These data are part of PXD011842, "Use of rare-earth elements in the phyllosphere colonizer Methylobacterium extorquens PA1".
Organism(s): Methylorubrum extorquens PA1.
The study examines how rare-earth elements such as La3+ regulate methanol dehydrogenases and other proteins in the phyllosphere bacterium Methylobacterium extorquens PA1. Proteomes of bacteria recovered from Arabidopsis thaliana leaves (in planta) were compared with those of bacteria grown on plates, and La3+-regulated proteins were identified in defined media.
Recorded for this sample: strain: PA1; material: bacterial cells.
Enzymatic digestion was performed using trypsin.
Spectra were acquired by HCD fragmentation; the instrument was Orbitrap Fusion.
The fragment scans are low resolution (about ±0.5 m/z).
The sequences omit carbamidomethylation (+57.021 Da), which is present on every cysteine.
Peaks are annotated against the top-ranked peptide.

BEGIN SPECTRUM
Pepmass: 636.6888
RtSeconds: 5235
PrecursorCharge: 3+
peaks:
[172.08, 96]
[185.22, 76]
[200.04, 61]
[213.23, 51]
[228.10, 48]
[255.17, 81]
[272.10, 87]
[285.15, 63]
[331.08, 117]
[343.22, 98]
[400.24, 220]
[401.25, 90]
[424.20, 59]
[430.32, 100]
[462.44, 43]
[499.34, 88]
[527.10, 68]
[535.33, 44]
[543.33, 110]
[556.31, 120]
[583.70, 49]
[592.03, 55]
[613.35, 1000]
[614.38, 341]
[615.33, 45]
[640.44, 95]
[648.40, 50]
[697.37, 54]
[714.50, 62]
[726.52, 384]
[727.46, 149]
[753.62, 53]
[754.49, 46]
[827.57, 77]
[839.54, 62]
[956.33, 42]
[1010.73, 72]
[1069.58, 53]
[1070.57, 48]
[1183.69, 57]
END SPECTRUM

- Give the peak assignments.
  343.22 → y3 +APR
172.08 → y3 2+
400.24 → y4 +G
499.34 → y5 +V
556.31 → y6 +G
613.35 → y7 +G
726.52 → y8 +I
839.54 → y9 +L
1010.73 → y11 +GN
331.08 → b3 +MAQ
430.32 → b4 +V
543.33 → b5 +L
714.50 → b7 +GN
827.57 → b8 +L
1069.58 → b11 +AGN
535.33 → b11 2+
592.03 → b12 2+ +L
648.40 → b13 2+ +I
255.17 → y2-NH3
697.37 → b7-NH3
272.10 → y2 or b5 2+
614.38 → y7 M+1
727.46 → y8 M+1

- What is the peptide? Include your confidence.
    MAQVLGNLAGNLIGGVGAPR [high]

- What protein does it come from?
  ATP synthase gamma chain (atpG, A9W2R2), residues 49 to 68.

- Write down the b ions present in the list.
  b3, b4, b5, b7, b8, b11, b12 and b13.

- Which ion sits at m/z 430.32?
  m/z 430.32 corresponds to b4, i.e. the first 4 residues (MAQV), charge 1+.